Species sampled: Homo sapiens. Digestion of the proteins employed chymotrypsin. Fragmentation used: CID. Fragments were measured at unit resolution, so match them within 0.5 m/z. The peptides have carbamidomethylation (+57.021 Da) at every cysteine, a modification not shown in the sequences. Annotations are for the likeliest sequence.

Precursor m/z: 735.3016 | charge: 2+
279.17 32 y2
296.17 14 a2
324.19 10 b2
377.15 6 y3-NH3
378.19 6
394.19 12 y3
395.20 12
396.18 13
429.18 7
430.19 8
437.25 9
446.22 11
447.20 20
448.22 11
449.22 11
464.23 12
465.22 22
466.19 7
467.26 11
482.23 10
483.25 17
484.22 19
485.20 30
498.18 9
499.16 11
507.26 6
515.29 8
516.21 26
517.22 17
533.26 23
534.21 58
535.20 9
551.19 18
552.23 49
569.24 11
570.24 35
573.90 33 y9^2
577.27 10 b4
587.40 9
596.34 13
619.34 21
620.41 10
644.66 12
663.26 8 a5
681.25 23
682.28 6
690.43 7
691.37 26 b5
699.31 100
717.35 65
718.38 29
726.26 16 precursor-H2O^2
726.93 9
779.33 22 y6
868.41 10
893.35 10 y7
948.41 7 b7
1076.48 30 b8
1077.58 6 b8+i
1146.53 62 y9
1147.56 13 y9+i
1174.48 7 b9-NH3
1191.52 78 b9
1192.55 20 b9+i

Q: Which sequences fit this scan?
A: CYPRNPCQDPY (0.99)

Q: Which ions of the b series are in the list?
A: b2, b4, b5, b7, b8 and b9.